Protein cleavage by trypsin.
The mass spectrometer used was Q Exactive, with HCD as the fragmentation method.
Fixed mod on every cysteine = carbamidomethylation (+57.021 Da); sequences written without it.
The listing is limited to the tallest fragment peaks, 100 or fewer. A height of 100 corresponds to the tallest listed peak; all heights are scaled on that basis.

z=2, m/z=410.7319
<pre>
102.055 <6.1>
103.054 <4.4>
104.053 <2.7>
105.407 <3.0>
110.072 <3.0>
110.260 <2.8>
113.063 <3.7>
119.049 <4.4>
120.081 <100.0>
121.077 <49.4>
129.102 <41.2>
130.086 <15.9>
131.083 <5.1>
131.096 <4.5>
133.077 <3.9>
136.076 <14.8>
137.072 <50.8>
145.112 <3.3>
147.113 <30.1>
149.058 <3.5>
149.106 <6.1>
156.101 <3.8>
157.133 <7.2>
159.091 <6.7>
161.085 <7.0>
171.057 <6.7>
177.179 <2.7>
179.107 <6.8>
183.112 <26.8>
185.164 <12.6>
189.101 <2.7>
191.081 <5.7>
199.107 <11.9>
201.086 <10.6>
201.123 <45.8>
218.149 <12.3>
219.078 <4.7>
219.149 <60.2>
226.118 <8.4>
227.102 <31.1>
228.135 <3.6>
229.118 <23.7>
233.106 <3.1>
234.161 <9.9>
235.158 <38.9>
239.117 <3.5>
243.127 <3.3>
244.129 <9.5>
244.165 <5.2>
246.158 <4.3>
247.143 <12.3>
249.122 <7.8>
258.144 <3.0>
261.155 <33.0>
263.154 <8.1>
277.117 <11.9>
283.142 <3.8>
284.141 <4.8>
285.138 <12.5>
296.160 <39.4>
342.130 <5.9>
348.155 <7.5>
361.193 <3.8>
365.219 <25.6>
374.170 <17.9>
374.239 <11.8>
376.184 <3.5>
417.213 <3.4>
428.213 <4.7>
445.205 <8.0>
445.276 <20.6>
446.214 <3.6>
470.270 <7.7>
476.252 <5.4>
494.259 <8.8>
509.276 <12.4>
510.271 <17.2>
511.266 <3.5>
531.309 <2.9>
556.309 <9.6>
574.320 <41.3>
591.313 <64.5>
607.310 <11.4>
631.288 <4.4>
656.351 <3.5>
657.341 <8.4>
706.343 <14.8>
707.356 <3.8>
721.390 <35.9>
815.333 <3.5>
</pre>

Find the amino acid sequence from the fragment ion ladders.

For precursor m/z 410.7319 and charge 2+: neutral mass 819.449 Da.

The y series is read from the C-terminus and starts from water plus a proton (19.018):
y1 147.113: +128.095 = K
y2 261.155: +114.042 = N
y3 374.239: +113.084 = L/I
y4 445.276: +71.037 = A
y5 574.320: +129.044 = E
y6 721.390: +147.070 = F
The whole peptide (MH+) lies 99.07 above the last y ion, matching V

b ions read from the N-terminal end; the starting point is a proton (1.007):
b2 247.143: +246.136 = a gap that could be F + V
b3 376.184: +129.041 = E

The sequence assigned to this spectrum is VFEALNK, and its computed mass is 819.449 Da. Telling L from I takes more than these masses.

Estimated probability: 0.99
Ions assigned:
* 102.055 = immonium E
* 120.081 = immonium F
* 129.102 = y1-H2O
* 130.086 = y1-NH3
* 147.113 = y1
* 219.149 = a2
* 244.129 = y2-NH3
* 247.143 = b2
* 261.155 = y2
* 348.155 = internal-FEA
* 361.193 = y6^2
* 374.239 = y3
* 376.184 = b3
* 428.213 = internal-EALN
* 445.276 = y4
* 556.309 = y5-H2O
* 574.320 = y5
* 721.390 = y6